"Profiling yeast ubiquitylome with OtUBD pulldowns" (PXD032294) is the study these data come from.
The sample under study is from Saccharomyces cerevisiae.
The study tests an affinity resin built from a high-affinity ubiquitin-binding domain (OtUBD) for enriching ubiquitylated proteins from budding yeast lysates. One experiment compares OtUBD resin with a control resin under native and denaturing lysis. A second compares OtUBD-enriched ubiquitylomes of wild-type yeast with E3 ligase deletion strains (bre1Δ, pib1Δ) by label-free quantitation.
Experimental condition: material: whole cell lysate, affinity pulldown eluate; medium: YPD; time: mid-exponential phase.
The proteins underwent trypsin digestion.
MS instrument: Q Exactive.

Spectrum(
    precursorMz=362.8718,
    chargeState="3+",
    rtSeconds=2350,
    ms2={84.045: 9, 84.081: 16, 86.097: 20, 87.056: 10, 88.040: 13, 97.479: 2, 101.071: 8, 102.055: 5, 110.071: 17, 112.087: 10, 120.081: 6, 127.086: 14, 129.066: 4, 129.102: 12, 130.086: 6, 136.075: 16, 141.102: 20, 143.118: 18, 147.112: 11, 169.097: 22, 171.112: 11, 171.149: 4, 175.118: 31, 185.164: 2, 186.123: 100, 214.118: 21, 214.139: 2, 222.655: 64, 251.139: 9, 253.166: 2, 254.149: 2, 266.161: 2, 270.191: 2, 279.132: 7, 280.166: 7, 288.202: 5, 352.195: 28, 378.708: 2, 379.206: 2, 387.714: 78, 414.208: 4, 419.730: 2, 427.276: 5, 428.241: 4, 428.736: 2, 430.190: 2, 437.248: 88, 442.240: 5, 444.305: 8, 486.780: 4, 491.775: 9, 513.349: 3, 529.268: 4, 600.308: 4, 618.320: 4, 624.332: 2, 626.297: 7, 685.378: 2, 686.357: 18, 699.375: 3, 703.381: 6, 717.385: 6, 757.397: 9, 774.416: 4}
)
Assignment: NVVAGSDLRR, firm, 99%
Modifications: none; Molecular formula: C44H79N17O15; Calculated monoisotopic mass: 1085.5942 Da; Matched intensity: 70%; Protein match: Pyruvate kinase 1 (CDC19, P00549); Organism: Saccharomyces cerevisiae; Termini: one end was not made by the enzyme; Stretches of unproven order: G5-S6, L8-R9
Fragment ions: [(186.123, "a(2)"), (437.248, "y(8)++"), (387.714, "y(7)++"), (222.655, "y(3)++"), (175.118, "y(1)"), (352.195, "y(6)++"), (214.118, "b(2)"), (86.097, "immonium L/I"), (143.118, "internal VA-CO"), (686.357, "y(6)-NH3"), (88.040, "immonium D"), (171.112, "internal VA"), (87.056, "a(1)"), (112.087, "immonium R-NH3"), (757.397, "y(7)-NH3"), (444.305, "y(3)"), (101.071, "internal AG-CO"), (280.166, "y(4)++"), (703.381, "y(6)"), (427.276, "y(3)-NH3"), (774.416, "y(7)"), (486.780, "y(9)++"), (129.066, "internal AG"), (428.241, "y(8)-H2O++"), (428.736, "y(8)-NH3++"), (378.708, "y(7)-H2O++"), (214.139, "y(3)-NH3++"), (685.378, "y(6)-H2O"), (270.191, "internal LR")]